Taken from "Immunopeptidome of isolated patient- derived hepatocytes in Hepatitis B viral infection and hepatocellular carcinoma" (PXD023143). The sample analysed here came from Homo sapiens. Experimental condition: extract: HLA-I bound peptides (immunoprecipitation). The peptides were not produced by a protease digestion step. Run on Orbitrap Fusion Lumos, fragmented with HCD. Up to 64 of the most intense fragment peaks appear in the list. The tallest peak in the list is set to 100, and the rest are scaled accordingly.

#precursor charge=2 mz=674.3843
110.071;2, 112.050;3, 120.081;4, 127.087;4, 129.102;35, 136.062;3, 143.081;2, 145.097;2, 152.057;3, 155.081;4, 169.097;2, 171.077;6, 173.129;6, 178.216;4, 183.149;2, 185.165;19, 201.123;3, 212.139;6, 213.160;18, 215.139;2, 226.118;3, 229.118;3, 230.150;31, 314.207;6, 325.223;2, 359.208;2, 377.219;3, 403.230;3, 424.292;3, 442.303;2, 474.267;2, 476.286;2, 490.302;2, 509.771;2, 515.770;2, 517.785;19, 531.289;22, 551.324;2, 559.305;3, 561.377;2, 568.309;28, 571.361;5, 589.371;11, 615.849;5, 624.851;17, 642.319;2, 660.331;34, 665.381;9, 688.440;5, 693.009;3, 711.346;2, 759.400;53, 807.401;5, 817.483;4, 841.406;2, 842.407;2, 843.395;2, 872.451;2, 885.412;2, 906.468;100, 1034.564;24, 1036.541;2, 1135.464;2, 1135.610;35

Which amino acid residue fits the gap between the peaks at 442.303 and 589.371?
Gap: 147.068 | Match: phenylalanine (F) | Residue mass: 147.068

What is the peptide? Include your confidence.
{"VLTKFVEGAREV": "99%"}

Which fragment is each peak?
m/z 120.081: imm. F
m/z 185.165: a2
m/z 212.139: internal TK-H2O
m/z 213.160: b2
m/z 215.139: internal LT
m/z 229.118: y2-H2O
m/z 230.150: internal TK
m/z 314.207: b3
m/z 359.208: internal TKF-H2O
m/z 377.219: internal TKF
m/z 403.230: y3
m/z 424.292: b4-H2O
m/z 442.303: b4
m/z 474.267: y4
m/z 476.286: internal TKFV
m/z 490.302: internal LTKF
m/z 517.785: y9 2+
m/z 531.289: y5
m/z 551.324: b10 2+
m/z 559.305: y10-H2O 2+
m/z 561.377: a5
m/z 568.309: y10 2+
m/z 571.361: b5-H2O
m/z 589.371: b5
m/z 615.849: b11 2+
m/z 624.851: y11 2+
m/z 642.319: y6-H2O
m/z 660.331: y6
m/z 665.381: parent-H2O 2+
m/z 688.440: b6
m/z 759.400: y7
m/z 817.483: b7
m/z 906.468: y8
m/z 1034.564: y9
m/z 1135.610: y10

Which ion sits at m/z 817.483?
Ion: b7. m/z: 817.483. Corresponds to the first 7 residues (VLTKFVE), charge 1+.